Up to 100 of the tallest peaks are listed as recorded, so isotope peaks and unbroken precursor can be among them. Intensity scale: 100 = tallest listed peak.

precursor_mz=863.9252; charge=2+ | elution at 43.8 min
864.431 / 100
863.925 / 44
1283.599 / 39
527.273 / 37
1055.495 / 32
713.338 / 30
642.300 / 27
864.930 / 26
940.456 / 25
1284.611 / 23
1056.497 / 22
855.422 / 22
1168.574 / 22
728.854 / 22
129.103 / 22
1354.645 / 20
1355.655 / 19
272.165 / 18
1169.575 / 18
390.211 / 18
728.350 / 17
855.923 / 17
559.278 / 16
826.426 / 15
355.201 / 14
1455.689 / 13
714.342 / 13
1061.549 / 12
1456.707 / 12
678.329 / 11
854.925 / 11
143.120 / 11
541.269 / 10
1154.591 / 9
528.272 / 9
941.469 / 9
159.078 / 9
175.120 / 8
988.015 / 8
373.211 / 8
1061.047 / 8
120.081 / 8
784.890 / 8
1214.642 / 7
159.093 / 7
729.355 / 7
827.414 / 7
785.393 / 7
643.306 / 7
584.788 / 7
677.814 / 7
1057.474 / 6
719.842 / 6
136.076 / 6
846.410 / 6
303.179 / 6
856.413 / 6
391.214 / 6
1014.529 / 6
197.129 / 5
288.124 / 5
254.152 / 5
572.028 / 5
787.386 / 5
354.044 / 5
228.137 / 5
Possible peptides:
#1 TGLTADLDNLADHSGAR (prob. 0.99)
Modified residues: none
Formula: C70H115N23O28
Calculated mass: 1725.8282 Da
Precursor mass error: +4.4 ppm
Bond coverage: 14 of 16
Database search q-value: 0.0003
Protein: Phosphoenolpyruvate synthase (C3Y92_12885, A0A4P6HLI7)
Specificity: one end was not made by the enzyme
Identified fragments: 159.078 b2, 175.120 y1, 228.137 int. NL, 254.152 b3-H2O, 272.165 b3, 303.179 y3, 355.201 b4-H2O, 373.211 b4, 390.211 y4, 391.214 y4 isotope, 527.273 y5, 528.272 y5 isotope, 541.269 b6-H2O, 559.278 b6, 584.788 y11++, 642.300 y6, 643.306 y6 isotope, 713.338 y7, 714.342 y7 isotope, 719.842 y14-NH3++, 728.350 y14++, 728.854 y14++ isotope, 729.355 y14++ 2nd isotope, 784.890 y15++, 785.393 y15++ isotope, 787.386 b8, 826.426 y8, 854.925 precursor-H2O++, 855.422 precursor-NH3++, 855.923 precursor-NH3++ isotope, 863.925 precursor++, 940.456 y9, 1014.529 b10, 1055.495 y10, 1056.497 y10 isotope, 1168.574 y11, 1169.575 y11 isotope, 1283.599 y12, 1284.611 y12 isotope, 1354.645 y13, 1355.655 y13 isotope, 1455.689 y14

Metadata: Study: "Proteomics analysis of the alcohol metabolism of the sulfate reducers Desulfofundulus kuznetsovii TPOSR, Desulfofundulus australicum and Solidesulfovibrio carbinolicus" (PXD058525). Cleavage enzyme: trypsin. Note that the data were acquired on Orbitrap Exploris 480 with HCD fragmentation.